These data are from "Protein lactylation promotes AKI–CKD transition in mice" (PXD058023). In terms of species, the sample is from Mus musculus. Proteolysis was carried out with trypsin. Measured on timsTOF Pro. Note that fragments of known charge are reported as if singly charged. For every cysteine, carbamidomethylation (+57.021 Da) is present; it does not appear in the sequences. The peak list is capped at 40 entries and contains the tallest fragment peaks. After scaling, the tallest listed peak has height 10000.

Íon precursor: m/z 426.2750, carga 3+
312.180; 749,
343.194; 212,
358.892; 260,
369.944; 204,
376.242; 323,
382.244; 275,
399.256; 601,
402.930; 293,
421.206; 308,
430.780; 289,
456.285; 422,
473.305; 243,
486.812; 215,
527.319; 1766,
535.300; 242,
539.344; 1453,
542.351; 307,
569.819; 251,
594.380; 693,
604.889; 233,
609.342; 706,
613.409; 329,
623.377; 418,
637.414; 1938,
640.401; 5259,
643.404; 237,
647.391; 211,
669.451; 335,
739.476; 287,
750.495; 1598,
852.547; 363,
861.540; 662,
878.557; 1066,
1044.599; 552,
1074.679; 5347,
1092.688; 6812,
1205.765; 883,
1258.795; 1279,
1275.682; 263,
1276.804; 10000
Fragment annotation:
mz,ion
312.180,y2 +HR
637.414,y5 +VLL
750.495,y6 +L
878.557,y7 +Q
1092.688,y8 +K[+86.0368]
1205.765,y9 +L
399.256,b3 +ALK[+86.0368]
527.319,b4 +Q
640.401,b5 +L
739.476,b6 +V
852.547,b7 +L
861.540,y7-NH3
623.377,b5-NH3
1276.804,prec
343.194,K[+86.0368]Q internal
Interpretation: ALK[+86.0368]QLVLLHR
Confidence: leaning
Competing matches: -